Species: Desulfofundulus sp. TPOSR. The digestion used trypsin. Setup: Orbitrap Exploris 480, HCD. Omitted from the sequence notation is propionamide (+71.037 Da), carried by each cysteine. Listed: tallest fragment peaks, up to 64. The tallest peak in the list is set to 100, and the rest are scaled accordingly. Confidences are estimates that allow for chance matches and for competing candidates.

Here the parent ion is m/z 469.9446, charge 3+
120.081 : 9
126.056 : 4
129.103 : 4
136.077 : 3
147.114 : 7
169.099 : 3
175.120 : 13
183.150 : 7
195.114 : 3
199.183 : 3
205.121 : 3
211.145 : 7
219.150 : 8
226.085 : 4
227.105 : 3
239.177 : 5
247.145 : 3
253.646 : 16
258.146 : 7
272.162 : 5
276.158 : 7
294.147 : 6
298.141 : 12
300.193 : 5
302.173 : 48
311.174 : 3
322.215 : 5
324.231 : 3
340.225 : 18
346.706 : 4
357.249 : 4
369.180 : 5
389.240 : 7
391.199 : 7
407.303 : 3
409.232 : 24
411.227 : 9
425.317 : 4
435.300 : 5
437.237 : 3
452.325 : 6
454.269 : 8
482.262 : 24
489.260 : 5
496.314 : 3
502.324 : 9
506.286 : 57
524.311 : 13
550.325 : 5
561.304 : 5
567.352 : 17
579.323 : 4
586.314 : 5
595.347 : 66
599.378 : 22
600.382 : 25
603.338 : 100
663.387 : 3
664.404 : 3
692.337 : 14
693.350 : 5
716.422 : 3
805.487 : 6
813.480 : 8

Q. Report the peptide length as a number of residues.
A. The peptide is 13 residues long.

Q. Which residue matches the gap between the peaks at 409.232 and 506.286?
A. The spacing comes out at 97.054. That corresponds to proline (P), residue mass 97.053.

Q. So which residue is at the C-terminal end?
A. Arginine, symbol R.

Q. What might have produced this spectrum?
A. APEALLPLPPPHR
Estimated confidence: almost certain

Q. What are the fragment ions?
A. b2 at 169.099 | y1 at 175.120 | internal LP-CO at 183.150 | internal PP at 195.114 | y3^2+ at 205.121 | internal LP at 211.145 | internal PE at 227.105 | y4^2+ at 253.646 | b3 at 298.141 | y5^2+ at 302.173 | internal LLP at 324.231 | b4 at 369.180 | y3 at 409.232 | internal PEAL at 411.227 | a5 at 454.269 | b5 at 482.262 | y4-NH3 at 489.260 | y4 at 506.286 | internal PEALL at 524.311 | a6 at 567.352 | y5-NH3 at 586.314 | b6 at 595.347 | y5 at 603.338 | y6 at 716.422 | b8 at 805.487 | y7 at 813.480

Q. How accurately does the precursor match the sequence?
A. Since the calculated m/z is 469.9417, the error works out to +6.1 ppm.

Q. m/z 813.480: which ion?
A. Identity of m/z 813.480: y7 - the last 7 residues (PLPPPHR), charge 1+.